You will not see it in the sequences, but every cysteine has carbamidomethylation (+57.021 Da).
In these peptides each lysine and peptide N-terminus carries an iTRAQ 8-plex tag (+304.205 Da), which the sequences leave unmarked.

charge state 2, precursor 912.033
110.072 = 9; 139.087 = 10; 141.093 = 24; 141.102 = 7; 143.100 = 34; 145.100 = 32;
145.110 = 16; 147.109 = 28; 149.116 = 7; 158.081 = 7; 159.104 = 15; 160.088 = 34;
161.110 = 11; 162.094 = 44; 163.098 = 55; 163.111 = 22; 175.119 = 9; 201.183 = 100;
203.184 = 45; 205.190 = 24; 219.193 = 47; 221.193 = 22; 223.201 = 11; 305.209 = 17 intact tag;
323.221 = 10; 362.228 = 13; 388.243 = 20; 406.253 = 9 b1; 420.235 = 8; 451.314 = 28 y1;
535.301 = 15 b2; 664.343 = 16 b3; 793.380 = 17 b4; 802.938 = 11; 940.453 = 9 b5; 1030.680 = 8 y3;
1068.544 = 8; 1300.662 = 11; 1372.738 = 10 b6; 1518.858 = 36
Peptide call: TEEEFKK
P(correct): 90%
Formula: C61[13C]21H135N18[15N]3O24
Matched intensity: 15%
Cleavages seen: 6 of 6

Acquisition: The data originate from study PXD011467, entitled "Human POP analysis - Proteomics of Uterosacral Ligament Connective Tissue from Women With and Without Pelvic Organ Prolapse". The sample was obtained from Homo sapiens. The sample: material: uterosacral ligament connective tissue. Digestion of the proteins employed trypsin. Tandem mass spectra were obtained on Q Exactive.